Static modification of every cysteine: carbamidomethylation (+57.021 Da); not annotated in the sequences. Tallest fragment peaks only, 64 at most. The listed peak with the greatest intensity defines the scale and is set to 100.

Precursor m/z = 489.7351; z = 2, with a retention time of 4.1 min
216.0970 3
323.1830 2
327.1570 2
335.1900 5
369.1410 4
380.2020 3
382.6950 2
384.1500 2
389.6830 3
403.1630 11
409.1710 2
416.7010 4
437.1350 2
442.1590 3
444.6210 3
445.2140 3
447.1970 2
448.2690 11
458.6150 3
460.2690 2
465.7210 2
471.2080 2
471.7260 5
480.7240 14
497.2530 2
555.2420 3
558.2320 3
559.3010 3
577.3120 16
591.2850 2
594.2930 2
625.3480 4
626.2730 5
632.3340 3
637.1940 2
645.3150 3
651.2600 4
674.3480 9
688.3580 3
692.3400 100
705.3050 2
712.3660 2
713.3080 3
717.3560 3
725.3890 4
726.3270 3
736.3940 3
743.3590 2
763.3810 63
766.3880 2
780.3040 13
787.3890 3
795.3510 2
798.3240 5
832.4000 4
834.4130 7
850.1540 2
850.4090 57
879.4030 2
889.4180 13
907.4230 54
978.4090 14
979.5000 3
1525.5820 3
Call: AGSADELSTK, 99%
PTMs: none
Formula: C39H67N11O18
Monoisotopic mass: 977.4666 Da
Backbone bonds with an ion: 7 of 9
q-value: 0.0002
Taxon: Periconia digitata
Residues whose order the peaks leave open: S8-K10
Peak annotations:
216.0970 3 b3
323.1830 2 none
327.1570 2 none
335.1900 5 y3
369.1410 4 none
380.2020 3 none
382.6950 2 none
384.1500 2 b5-H2O
389.6830 3 none
403.1630 11 none
409.1710 2 none
416.7010 4 y8-H2O++
437.1350 2 none
442.1590 3 none
444.6210 3 none
445.2140 3 y9-H2O++
447.1970 2 none
448.2690 11 y4
458.6150 3 none
460.2690 2 none
465.7210 2 none
471.2080 2 none
471.7260 5 none
480.7240 14 precursor-H2O++
497.2530 2 none
555.2420 3 none
558.2320 3 none
559.3010 3 y5-H2O
577.3120 16 y5
591.2850 2 none
594.2930 2 none
625.3480 4 none
626.2730 5 b7-H2O
632.3340 3 none
637.1940 2 none
645.3150 3 none
651.2600 4 none
674.3480 9 y6-H2O
688.3580 3 none
692.3400 100 y6
705.3050 2 none
712.3660 2 none
713.3080 3 b8-H2O
717.3560 3 none
725.3890 4 none
726.3270 3 none
736.3940 3 none
743.3590 2 none
763.3810 63 y7
766.3880 2 none
780.3040 13 none
787.3890 3 none
795.3510 2 none
798.3240 5 none
832.4000 4 y8-H2O
834.4130 7 none
850.1540 2 none
850.4090 57 y8
879.4030 2 none
889.4180 13 y9-H2O
907.4230 54 y9
978.4090 14 none
979.5000 3 none
1525.5820 3 none

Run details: The analysed material came from Periconia digitata. Recorded for this sample: strain: Y3 (CNCM I-4278); material: mycelium. enzyme=trypsin. Acquisition instrument: timsTOF Pro.